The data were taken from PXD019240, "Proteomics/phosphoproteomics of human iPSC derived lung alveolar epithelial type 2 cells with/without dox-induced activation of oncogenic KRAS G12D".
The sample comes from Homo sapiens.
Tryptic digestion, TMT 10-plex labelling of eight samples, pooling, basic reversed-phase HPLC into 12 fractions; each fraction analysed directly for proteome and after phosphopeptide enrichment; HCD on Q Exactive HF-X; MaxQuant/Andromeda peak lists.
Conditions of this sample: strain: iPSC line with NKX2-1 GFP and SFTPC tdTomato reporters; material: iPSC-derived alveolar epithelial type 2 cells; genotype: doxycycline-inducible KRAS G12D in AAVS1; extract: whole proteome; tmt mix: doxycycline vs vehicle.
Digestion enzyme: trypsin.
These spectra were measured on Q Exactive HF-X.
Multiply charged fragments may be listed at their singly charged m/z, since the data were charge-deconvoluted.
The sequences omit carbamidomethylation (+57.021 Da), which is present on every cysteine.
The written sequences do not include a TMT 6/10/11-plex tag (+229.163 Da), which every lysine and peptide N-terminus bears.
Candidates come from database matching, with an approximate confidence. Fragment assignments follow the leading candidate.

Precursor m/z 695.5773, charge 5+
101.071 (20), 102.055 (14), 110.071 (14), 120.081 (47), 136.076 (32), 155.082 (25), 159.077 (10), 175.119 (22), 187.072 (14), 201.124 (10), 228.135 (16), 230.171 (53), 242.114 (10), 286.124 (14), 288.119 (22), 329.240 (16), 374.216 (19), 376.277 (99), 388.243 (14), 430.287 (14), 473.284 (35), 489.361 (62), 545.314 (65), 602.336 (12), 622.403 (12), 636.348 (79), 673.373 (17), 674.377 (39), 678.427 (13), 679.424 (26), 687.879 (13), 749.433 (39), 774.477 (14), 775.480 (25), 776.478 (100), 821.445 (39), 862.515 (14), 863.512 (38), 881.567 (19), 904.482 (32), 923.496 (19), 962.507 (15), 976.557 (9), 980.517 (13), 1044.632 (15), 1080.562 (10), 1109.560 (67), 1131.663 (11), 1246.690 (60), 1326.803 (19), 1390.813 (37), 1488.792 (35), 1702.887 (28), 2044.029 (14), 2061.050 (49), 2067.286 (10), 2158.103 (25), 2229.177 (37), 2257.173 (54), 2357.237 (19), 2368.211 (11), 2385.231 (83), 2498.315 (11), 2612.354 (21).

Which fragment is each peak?
175.119 -> y1, 374.216 -> y3, 473.284 -> y4, 636.348 -> y5, 749.433 -> y6, 862.515 -> y7, 976.557 -> y8, 881.567 -> b3, 1044.632 -> b4, 1131.663 -> b5, 1246.690 -> b6, 687.879 -> b7(2+), 1488.792 -> b8, 1702.887 -> b10, 2061.050 -> b13, 2158.103 -> b14, 2257.173 -> b15, 2385.231 -> b16, 2498.315 -> b17, 2612.354 -> b18, 2044.029 -> b13-NH3, 2368.211 -> b16-NH3, 2229.177 -> a15, 2357.237 -> a16, 228.135 -> int VQ, 101.071 -> Q immonium, 120.081 -> F immonium, 136.076 -> Y immonium, 230.171 -> cleaved tag

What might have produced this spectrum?
KFFYSDQNVDSRDPVQLNLLYVQAR (almost certain, 99%)

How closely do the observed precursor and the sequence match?
Calc. m/z 695.5775, error -0.2 ppm.

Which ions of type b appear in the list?
b3, b4, b5, b6, b7, b8, b10, b13, b14, b15, b16, b17 and b18.

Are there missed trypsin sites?
Number missed: 2, directly after K1 and R12.